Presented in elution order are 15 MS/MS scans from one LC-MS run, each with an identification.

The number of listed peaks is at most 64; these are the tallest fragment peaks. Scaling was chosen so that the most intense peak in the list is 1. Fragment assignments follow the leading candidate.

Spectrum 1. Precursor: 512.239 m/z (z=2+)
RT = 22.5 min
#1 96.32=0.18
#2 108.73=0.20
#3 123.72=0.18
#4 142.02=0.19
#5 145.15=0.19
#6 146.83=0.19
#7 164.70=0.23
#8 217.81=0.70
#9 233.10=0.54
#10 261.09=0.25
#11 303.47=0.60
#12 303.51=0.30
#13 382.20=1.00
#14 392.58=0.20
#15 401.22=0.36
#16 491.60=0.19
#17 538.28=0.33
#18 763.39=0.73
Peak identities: y3 (401.22), y4 (538.28), y6 (763.39), y6^2+ (382.20), b2 (261.09), a2 (233.10)
Top hit: C[+58.0055]VPQHPER
Probability correct: 0.90
From protein: Large ribosomal subunit protein eL33 (RpL35A, Q9VNB9) | Location: 103-110

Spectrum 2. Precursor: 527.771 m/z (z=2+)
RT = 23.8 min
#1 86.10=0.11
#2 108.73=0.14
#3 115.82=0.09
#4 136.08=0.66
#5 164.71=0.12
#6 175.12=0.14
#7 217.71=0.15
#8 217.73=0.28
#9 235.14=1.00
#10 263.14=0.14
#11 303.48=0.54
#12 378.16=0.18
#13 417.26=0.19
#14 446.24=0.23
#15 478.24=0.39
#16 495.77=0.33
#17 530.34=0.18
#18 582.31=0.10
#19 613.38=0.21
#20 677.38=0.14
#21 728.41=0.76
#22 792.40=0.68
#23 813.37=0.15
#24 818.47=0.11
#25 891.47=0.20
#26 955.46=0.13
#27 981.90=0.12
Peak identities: y3 (417.26), y4 (530.34), y5 (677.38), y6 (792.40), y7 (955.46), y7^2+ (478.24), b2 (263.14), b3 (378.16), y5-64 (613.38), y6-64 (728.41), y7-64 (891.47), y7-64^2+ (446.24), a2 (235.14), precursor-64^2+ (495.77), L/I immonium (86.10), Y immonium (136.08)
Top hit: VYDM[Oxidation]INRK
Probability correct: 0.99
Bond coverage: 5 of 7

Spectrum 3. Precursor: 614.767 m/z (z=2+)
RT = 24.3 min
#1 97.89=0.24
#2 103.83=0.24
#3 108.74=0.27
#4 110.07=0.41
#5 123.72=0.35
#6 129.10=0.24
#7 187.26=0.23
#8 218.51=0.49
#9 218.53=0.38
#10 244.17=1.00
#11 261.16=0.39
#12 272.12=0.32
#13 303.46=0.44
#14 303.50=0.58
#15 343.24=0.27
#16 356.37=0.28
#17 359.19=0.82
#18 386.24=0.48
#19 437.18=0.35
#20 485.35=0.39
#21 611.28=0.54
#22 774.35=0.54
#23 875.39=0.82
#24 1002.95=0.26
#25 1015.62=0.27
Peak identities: y3 (359.19), y5 (611.28), y6 (774.35), y7 (875.39), y1-18 (129.10), b4-18 (437.18), H immonium (110.07)
Top hit: [Gln->pyro-Glu]-QNQTYDHPDK
Probability correct: 0.90
Bond coverage: 4 of 9 | From protein: Transportin-1 (Tnpo, Q86PD5) | Location: 632-641

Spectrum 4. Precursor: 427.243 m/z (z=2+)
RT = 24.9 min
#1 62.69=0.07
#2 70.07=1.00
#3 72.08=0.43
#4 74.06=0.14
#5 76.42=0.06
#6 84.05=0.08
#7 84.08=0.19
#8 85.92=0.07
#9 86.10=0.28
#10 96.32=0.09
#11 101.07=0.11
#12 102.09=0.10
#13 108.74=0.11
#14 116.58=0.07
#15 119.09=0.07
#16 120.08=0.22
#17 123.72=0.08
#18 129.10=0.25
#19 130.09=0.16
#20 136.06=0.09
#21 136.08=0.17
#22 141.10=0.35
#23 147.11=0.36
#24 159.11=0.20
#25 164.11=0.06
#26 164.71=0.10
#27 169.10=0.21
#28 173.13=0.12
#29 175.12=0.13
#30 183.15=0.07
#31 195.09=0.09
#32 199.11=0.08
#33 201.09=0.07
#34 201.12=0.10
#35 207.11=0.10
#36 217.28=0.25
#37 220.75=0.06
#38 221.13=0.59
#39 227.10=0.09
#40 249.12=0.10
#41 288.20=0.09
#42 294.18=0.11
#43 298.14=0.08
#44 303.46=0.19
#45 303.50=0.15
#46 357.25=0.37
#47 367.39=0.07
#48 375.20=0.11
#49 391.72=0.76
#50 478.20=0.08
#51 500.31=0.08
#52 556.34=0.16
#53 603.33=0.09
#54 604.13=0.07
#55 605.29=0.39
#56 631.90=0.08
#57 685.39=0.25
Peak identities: y1 (147.11), y3 (357.25), y5 (556.34), y6 (685.39), y7^2+ (391.72), b2 (169.10), b3 (298.14), y1-18 (129.10), y1-17 (130.09), a2 (141.10), P immonium (70.07), E-18 immonium (84.05), K-17 immonium (84.08), L/I immonium (86.10), Q immonium (101.07)
Top hit: APEAQPLK
Probability correct: 0.98
Bond coverage: 5 of 7 | From protein: Organic cation transporter-like protein (Orct2, Q95R48) | Location: 545-552

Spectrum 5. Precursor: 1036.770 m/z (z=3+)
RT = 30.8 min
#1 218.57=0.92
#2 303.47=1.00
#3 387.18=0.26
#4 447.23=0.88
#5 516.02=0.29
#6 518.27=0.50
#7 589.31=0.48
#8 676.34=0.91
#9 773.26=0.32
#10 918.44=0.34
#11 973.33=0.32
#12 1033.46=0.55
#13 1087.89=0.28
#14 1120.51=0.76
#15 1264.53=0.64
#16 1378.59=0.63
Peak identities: y4 (447.23), y5 (518.27), y6 (589.31), y7 (676.34), y9 (918.44), y10 (1033.46), y11 (1120.51), y14 (1378.59)
Top hit: DVTADGPGSENGDAGAAGSTNGSSDNQSAASGQR
Probability correct: 0.90
Bond coverage: 8 of 33 | From protein: RNA-binding protein squid (sqd, Q08473) | Location: 19-52

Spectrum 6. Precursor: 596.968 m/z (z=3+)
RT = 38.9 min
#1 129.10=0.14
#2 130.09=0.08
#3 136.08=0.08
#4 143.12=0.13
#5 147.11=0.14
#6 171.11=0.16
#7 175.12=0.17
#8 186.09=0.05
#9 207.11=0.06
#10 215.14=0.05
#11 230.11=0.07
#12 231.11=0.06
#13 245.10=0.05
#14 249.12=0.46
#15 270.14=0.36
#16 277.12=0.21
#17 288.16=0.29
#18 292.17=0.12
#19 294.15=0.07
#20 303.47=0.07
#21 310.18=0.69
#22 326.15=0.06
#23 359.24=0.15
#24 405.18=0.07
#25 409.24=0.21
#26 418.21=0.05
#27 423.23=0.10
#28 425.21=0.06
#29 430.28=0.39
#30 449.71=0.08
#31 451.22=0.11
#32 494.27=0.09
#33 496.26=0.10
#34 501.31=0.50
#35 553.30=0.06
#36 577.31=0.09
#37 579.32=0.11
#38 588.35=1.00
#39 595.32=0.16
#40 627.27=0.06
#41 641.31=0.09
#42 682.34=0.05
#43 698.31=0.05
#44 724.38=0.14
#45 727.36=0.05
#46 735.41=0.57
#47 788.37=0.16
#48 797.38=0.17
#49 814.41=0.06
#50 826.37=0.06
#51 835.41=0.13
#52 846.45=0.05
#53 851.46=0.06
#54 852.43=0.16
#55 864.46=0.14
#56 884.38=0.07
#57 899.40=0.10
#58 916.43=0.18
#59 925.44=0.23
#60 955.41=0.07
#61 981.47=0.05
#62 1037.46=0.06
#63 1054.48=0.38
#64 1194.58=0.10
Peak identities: y1 (175.12), y3 (359.24), y4 (430.28), y5 (501.31), y6 (588.35), y7 (735.41), y8 (864.46), y11 (1194.58), b2 (171.11), b5 (496.26), b6 (595.32), b8 (797.38), b9 (925.44), b10 (1054.48), y8-18 (846.45), b6-18 (577.31), b10-17 (1037.46), a2 (143.12), internal-SAA (230.11), internal-TSH (326.15), internal-TSHV (425.21)
Top hit: VATSHVSDQEFSAAALR
Probability correct: 0.99
Bond coverage: 11 of 16 | From protein: Asparagine synthetase [glutamine-hydrolyzing] (AsnS, Q7KTW9) | Location: 483-499
Apparently also in the isolation window: FEQFM[Oxidation]SLM[Oxidation]K, charge 2, m/z 596.77; its peaks: y1 (147.11), b2 (277.12), y2 (294.15), b3 (405.18), y4 (494.27), y6 (788.37), y7 (916.43)

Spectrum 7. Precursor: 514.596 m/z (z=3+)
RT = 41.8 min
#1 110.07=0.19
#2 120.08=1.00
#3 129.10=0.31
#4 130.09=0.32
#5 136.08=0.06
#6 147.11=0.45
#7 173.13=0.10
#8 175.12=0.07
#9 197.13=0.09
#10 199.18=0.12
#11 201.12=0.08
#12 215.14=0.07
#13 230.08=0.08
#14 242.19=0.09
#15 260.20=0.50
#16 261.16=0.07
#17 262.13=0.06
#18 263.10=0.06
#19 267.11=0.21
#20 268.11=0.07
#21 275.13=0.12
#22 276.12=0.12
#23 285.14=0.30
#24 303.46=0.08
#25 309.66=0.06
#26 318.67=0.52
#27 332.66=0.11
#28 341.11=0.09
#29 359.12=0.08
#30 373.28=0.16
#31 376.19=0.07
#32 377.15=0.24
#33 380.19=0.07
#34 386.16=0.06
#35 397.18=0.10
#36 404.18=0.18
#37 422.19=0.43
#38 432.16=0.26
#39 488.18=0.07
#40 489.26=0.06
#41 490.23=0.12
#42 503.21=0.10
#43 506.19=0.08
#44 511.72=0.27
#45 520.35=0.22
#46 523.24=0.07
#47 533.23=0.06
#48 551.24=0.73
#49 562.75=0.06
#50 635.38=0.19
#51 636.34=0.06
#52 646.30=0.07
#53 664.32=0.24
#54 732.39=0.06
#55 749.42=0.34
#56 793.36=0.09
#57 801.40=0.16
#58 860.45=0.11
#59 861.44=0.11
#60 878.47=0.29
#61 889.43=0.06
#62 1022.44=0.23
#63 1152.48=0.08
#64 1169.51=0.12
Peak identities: y1 (147.11), y2 (260.20), y3 (373.28), y4 (520.35), y5 (635.38), y6 (749.42), y7 (878.47), b2 (285.14), b3 (422.19), b4 (551.24), b4^2+ (276.12), b5 (664.32), b5^2+ (332.66), b6 (793.36), b6^2+ (397.18), b8 (1022.44), b8^2+ (511.72), b9 (1169.51), y1-18 (129.10), y1-17 (130.09), y2-18 (242.19), y6-17 (732.39), y7-18 (860.45), y7-17 (861.44), b3-18 (404.18), b4-18 (533.23), b8-17^2+ (503.21), b9-17 (1152.48), a4 (523.24), internal-ND (230.08), internal-FI (261.16), internal-DF (263.10), internal-HE (267.11), internal-HH (275.13), internal-END-18 (341.11), internal-END (359.12), internal-DFI (376.19), internal-NDF (377.15), internal-HEI (380.19), internal-NDFI (490.23), internal-ENDF (506.19), H immonium (110.07), F immonium (120.08)
Top hit: FHHEIENDFILK
Probability correct: 0.99
Bond coverage: 10 of 11 | From protein: TIP41-like protein (Dmel\CG9578, Q9W5W6) | Location: 219-230

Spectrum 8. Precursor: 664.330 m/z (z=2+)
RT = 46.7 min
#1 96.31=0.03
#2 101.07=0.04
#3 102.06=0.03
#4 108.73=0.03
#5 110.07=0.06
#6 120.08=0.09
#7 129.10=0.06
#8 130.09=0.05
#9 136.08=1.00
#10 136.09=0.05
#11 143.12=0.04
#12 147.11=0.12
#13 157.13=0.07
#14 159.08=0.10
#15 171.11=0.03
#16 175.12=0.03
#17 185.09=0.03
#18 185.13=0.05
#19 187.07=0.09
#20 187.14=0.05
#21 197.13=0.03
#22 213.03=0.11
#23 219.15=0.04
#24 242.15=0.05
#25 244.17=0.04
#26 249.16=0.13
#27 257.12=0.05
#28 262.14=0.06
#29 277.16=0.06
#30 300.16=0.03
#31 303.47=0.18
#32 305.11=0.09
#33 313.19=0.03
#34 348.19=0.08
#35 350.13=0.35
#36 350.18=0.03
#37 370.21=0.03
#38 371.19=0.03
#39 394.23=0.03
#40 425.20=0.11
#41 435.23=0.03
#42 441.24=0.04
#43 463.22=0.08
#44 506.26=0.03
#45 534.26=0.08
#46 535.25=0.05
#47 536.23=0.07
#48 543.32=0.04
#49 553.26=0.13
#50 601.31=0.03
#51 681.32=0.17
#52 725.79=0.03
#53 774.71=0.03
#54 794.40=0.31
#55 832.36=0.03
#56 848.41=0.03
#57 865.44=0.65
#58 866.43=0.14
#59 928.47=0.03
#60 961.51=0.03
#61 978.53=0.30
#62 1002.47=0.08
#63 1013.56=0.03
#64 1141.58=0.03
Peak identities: y1 (147.11), y2 (262.14), y3 (425.20), y4 (553.26), y5 (681.32), y6 (794.40), y7 (865.44), y8 (978.53), y9 (1141.58), b2 (187.07), b3 (350.13), b4 (463.22), b5 (534.26), y1-18 (129.10), y1-17 (130.09), y4-18 (535.25), y4-17 (536.23), y7-17 (848.41), y8-17 (961.51), a2 (159.08), a5 (506.26), internal-LA-28 (157.13), internal-LA (185.13), internal-IQ (242.15), internal-YL-28 (249.16), internal-QQ (257.12), internal-YL (277.16), internal-AIQ (313.19), internal-AYL (348.19), internal-IQQ (370.21), internal-AIQQ (441.24), Q immonium (101.07), Y immonium (136.08)
Top hit: DAYLAIQQYDK
Probability correct: 0.99
Bond coverage: 9 of 10

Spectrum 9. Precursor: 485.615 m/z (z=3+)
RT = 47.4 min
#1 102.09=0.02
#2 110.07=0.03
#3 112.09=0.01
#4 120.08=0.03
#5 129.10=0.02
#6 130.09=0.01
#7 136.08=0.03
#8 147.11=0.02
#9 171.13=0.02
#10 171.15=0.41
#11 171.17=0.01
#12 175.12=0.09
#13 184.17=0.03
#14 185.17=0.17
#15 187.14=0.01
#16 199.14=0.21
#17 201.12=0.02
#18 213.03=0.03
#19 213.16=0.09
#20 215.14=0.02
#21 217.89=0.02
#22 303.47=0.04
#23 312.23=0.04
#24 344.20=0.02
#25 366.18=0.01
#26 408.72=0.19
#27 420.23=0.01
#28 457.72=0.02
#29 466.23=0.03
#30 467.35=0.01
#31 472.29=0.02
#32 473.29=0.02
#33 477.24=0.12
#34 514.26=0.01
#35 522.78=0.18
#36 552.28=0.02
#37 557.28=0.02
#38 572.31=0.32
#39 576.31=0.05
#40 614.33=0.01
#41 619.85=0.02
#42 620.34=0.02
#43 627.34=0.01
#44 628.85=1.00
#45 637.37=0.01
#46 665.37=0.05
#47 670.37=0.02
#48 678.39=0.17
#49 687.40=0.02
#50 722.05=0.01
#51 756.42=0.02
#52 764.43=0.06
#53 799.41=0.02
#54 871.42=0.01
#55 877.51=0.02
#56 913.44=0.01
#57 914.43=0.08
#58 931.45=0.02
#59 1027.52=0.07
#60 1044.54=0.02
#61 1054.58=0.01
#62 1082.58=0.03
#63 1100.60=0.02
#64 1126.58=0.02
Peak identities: y1 (175.12), y5 (687.40), y5^2+ (344.20), y6^2+ (408.72), y7^2+ (466.23), y8 (1044.54), y8^2+ (522.78), y9^2+ (572.31), y10^2+ (628.85), y11^2+ (678.39), b2 (199.14), b3 (312.23), y4-17 (557.28), y5-17 (670.37), y6-17 (799.41), y7-18 (913.44), y7-17 (914.43), y7-17^2+ (457.72), y8-17 (1027.52), y8-17^2+ (514.26), y9-17 (1126.58), y10-18^2+ (619.85), y10-17^2+ (620.34), a2 (171.15), internal-VL-28 (185.17), internal-VL (213.16), R-17 immonium (112.09)
Top hit: VVLVIDELNRER
Probability correct: 0.99
Bond coverage: 8 of 11 | From protein: Elongator complex protein 5 (Elp5, Q24050) | Location: 12-23

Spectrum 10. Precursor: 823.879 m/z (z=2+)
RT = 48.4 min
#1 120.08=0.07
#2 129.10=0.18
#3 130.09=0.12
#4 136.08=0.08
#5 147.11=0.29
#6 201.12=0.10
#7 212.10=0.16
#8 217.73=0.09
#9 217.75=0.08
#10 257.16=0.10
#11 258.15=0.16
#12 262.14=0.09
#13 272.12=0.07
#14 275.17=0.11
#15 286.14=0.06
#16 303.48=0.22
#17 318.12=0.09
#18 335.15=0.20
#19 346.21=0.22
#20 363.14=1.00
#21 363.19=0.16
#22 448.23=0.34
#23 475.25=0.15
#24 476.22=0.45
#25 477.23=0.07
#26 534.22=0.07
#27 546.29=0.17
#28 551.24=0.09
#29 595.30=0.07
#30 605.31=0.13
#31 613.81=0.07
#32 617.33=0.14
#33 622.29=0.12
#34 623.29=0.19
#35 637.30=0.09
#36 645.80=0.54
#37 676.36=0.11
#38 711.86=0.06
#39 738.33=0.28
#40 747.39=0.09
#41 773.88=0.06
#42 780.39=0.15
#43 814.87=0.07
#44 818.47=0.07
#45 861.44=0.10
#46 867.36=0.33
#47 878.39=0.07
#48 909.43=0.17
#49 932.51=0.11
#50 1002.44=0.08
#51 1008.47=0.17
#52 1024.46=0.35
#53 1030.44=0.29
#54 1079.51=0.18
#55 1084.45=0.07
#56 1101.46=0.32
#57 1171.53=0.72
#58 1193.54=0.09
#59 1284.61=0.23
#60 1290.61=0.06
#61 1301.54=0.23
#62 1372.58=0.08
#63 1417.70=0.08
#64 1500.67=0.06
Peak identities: y1 (147.11), y2 (275.17), y3 (346.21), y4 (475.25), y5 (546.29), y6 (617.33), y7 (780.39), y8 (909.43), y9 (1024.46), y10 (1171.53), y11 (1284.61), b3 (363.14), b4 (476.22), b5 (623.29), b6 (738.33), b7 (867.36), b8 (1030.44), b9 (1101.46), b9^2+ (551.24), b11 (1301.54), b12 (1372.58), b13 (1500.67), y1-18 (129.10), y1-17 (130.09), y2-18 (257.16), y2-17 (258.15), b9-17 (1084.45), a3 (335.15), a4 (448.23), a5 (595.30), precursor-18^2+ (814.87), internal-AAE (272.12), F immonium (120.08), Y immonium (136.08)
Top hit: [Gln->pyro-Glu]-QNHLFDEYAAEAQK
Probability correct: 0.99
Bond coverage: 11 of 13 | From protein: Cysteine--tRNA ligase, cytoplasmic (CysRS, Q7KN90) | Location: 99-112

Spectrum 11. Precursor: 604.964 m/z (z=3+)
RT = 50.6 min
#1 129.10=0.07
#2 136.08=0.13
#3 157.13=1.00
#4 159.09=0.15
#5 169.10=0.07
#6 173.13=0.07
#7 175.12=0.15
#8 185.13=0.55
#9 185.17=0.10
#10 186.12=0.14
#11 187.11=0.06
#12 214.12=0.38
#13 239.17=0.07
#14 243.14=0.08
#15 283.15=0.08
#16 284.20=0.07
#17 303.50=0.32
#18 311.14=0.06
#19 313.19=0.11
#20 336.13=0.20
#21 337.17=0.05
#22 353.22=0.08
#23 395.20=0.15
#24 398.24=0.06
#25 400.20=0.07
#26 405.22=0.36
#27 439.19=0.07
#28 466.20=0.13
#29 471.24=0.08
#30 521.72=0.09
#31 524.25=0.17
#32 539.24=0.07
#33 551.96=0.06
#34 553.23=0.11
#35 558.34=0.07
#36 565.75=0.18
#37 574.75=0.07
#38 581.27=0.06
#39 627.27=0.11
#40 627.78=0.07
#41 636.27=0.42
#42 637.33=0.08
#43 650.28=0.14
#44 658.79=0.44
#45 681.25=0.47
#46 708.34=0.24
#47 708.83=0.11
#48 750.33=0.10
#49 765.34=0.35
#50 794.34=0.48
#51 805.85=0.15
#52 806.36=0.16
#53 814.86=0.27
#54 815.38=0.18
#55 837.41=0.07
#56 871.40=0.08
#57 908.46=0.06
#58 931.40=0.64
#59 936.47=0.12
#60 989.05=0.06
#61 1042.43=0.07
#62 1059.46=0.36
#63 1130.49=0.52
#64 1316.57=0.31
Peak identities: y1 (175.12), y2 (336.13), y5 (681.25), y6 (794.34), y7 (931.40), y7^2+ (466.20), y8 (1059.46), y9 (1130.49), y9^2+ (565.75), y10 (1316.57), y10^2+ (658.79), y12^2+ (765.34), b2 (185.13), b3 (284.20), b4 (398.24), y8-17 (1042.43), y8-17^2+ (521.72), y10-17^2+ (650.28), y13-17^2+ (806.36), a2 (157.13), internal-VN-28 (186.12), internal-VN (214.12), internal-VNV (313.19), internal-NVW (400.20), internal-NVWA (471.24), W immonium (159.09)
Top hit: ALVNVWAQHLSEEC[+58.0055]R
Probability correct: 0.90

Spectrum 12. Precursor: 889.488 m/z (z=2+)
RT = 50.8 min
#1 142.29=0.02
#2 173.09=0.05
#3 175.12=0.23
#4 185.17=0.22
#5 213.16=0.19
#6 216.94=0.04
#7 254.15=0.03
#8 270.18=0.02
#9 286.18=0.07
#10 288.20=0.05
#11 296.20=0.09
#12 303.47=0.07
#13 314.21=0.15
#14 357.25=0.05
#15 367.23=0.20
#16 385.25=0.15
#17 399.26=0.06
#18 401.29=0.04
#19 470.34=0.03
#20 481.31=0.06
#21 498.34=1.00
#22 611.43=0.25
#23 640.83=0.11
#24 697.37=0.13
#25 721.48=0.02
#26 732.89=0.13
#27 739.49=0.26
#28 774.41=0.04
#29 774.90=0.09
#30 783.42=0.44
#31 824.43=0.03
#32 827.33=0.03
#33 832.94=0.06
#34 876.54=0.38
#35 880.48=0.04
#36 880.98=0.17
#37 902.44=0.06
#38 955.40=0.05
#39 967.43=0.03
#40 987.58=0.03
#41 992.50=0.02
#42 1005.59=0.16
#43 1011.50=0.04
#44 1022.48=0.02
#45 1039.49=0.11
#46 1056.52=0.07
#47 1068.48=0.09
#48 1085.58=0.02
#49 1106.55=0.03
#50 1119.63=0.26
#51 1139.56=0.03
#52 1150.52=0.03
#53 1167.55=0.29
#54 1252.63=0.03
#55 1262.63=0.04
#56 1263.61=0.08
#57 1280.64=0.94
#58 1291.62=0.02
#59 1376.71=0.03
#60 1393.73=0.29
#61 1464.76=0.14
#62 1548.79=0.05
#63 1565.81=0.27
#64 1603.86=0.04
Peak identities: y1 (175.12), y2 (288.20), y3 (401.29), y4 (498.34), y5 (611.43), y6 (739.49), y7 (876.54), y8 (1005.59), y9 (1119.63), y11 (1393.73), y11^2+ (697.37), y12 (1464.76), y12^2+ (732.89), y13 (1565.81), y13^2+ (783.42), y14^2+ (832.94), b2 (213.16), b3 (314.21), b4 (385.25), b8 (902.44), b9 (1039.49), b10 (1167.55), b11 (1280.64), b11^2+ (640.83), b14 (1603.86), y4-17 (481.31), y8-18 (987.58), y11-17 (1376.71), y13-17 (1548.79), y13-18^2+ (774.41), y13-17^2+ (774.90), y14-17^2+ (824.43), b3-18 (296.20), b4-18 (367.23), b10-17 (1150.52), b11-18 (1262.63), b11-17 (1263.61), a2 (185.17), a4 (357.25), a9 (1011.50), a10 (1139.56), precursor-18^2+ (880.48), precursor-17^2+ (880.98), internal-TA (173.09), internal-TAL (286.18)
Top hit: LVTALC[+58.0055]NEHQIPLIR
Probability correct: 0.90
From protein: Small ribosomal subunit protein eS12 (RpS12, P80455) | Location: 71-85

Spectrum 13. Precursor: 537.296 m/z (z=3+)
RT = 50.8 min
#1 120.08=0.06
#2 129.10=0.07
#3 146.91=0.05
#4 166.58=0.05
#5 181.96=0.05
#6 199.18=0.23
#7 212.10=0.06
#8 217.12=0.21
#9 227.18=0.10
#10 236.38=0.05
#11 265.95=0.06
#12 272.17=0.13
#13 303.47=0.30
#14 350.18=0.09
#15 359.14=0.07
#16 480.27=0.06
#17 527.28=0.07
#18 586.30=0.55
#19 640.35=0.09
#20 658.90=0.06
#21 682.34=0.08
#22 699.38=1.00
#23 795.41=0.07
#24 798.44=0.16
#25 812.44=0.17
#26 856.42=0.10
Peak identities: y2 (272.17), y5 (586.30), y6 (699.38), y7 (798.44), b2 (227.18), b7 (812.44), b7-17 (795.41), a2 (199.18), internal-NP (212.10), internal-PNM[Oxidation] (359.14)
Top hit: LINPNM[Oxidation]LVLGQEPR
Probability correct: 0.90
Bond coverage: 5 of 13 | From protein: 26S proteasome non-ATPase regulatory subunit 14 (Rpn11, Q9V3H2) | Location: 160-173

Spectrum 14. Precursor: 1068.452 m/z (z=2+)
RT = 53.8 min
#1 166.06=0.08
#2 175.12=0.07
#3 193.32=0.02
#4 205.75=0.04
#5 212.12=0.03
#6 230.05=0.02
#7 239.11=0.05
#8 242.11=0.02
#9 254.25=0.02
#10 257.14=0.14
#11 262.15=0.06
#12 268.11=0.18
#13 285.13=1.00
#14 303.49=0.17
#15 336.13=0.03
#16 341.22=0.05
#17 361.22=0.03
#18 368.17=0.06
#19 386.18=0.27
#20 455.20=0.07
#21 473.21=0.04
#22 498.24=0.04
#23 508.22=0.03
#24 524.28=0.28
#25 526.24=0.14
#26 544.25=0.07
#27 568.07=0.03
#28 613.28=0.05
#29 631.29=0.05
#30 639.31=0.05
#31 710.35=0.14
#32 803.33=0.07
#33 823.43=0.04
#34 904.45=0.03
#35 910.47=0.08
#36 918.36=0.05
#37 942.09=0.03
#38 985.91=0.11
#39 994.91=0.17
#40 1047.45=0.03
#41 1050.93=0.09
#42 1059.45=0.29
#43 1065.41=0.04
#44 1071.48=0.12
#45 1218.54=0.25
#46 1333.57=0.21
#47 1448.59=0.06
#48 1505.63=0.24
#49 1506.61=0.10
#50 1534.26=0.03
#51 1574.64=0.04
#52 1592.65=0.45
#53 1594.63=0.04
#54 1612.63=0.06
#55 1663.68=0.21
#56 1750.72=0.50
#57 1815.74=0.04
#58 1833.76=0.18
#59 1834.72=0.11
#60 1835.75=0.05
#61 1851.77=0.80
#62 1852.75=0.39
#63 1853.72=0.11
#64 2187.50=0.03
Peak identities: y1 (175.12), y2 (262.15), y3 (361.22), y4 (524.28), y5 (639.31), y6 (710.35), y7 (823.43), y8 (910.47), y9 (1071.48), y10 (1218.54), y11 (1333.57), y12 (1448.59), y13 (1505.63), y14 (1592.65), y15 (1663.68), y16 (1750.72), y17 (1851.77), y18^2+ (994.91), b2 (285.13), b3 (386.18), b4 (473.21), b5 (544.25), b6 (631.29), b8 (803.33), b9 (918.36), b10 (1065.41), b15 (1612.63), y14-18 (1574.64), y17-18 (1833.76), y17-17 (1834.72), y18-18^2+ (985.91), b3-18 (368.17), b4-18 (455.20), b5-18 (526.24), b6-18 (613.28), b15-18 (1594.63), a2 (257.14), precursor-18^2+ (1059.45), internal-HT (239.11)
Top hit: FHTSASGDDFC[+58.0055]SLADYVSR
Probability correct: 0.90
From protein: Heat shock protein 83 (Hsp83, P02828) | Location: 450-468

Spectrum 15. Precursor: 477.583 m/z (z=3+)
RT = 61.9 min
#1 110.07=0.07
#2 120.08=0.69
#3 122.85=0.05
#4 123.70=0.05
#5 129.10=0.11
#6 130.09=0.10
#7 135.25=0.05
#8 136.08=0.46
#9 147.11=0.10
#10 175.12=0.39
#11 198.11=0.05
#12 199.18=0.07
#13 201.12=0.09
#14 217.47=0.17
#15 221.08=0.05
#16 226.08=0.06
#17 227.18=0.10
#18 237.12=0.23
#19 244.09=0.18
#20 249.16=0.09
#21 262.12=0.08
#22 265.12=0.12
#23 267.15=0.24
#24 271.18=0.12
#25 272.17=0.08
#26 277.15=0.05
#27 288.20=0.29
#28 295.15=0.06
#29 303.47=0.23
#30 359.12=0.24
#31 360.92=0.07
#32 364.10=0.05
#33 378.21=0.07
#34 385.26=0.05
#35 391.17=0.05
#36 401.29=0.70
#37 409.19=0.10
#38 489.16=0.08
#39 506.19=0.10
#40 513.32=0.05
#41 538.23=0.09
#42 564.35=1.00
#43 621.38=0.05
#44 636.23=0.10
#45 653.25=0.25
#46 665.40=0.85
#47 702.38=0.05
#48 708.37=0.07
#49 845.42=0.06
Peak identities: y1 (175.12), y2 (288.20), y3 (401.29), y4 (564.35), y5 (665.40), b2 (295.15), b3 (409.19), b4 (538.23), b5 (653.25), y2-17 (271.18), b5-17 (636.23), a2 (267.15), internal-LL-28 (199.18), internal-NE-18 (226.08), internal-LL (227.18), internal-TY-28 (237.12), internal-NE (244.09), internal-YL-28 (249.16), internal-FN (262.12), internal-TY (265.12), internal-YL (277.15), internal-NED (359.12), internal-FNE (391.17), internal-FNED (506.19), F immonium (120.08), Y immonium (136.08)
Top hit: FFNEDITYLLR
Probability correct: 0.99
Bond coverage: 9 of 10 | From protein: SUMO-activating enzyme subunit (Uba2, Q7KJV6) | Location: 278-288

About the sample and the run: Derived from Drosophila melanogaster. The study examines how synthetic foldamers that mimic double-stranded DNA affect the chromatin-bound proteome, with a focus on interference with the origin recognition complex. Drosophila cells were grown with 10 µM foldamer or without foldamer for 48 h, then separated into subcellular fractions for proteomic comparison. Conditions of this sample: material: cultured cells; medium: Schneider's Drosophila medium; time: 48 h. The protein sample was treated with trypsin for digestion. The measurements used Q Exactive HF as the mass spectrometer and HCD for fragmentation.